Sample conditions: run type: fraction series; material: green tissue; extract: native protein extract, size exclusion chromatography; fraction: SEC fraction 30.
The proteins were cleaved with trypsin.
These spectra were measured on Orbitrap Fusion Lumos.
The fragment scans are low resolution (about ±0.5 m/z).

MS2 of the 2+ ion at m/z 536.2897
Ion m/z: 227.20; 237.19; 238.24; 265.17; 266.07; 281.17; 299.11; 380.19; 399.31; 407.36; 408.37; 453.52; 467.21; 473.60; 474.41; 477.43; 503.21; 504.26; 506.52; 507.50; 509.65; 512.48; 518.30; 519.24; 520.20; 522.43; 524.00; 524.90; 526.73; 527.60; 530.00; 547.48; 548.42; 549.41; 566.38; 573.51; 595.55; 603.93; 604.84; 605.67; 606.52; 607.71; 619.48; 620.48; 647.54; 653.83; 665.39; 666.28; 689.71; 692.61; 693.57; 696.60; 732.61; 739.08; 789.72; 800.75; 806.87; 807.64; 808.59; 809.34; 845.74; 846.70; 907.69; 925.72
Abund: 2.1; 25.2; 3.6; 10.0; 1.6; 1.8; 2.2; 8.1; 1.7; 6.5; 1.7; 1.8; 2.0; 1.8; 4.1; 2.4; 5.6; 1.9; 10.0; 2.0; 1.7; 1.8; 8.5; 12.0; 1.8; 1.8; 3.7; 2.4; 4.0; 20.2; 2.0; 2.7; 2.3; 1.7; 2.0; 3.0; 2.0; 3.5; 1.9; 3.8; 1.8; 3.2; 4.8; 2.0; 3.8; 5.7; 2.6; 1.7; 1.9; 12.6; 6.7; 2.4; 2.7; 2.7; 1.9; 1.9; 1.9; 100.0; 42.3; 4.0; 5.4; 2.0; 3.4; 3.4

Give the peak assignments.
407.36: y3 | 506.52: y4 | 605.67: y5 | 692.61: y6 | 807.64: y7 | 265.17: b2 | 380.19: b3 | 467.21: b4 | 665.39: b6 | 925.72: b8 | 647.54: b6-H2O | 907.69: b8-H2O | 237.19: a2 | 527.60: p-H2O++ | 408.37: y3 13C | 507.50: y4 13C | 606.52: y5 13C | 693.57: y6 13C | 808.59: y7 13C

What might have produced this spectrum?
1. TYDSVVFLK, 99%

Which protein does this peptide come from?
Thioredoxin domain-containing protein (SELMODRAFT_155546, D8SI82), residues 94 to 102 (not unique: other genes encoding it, 1).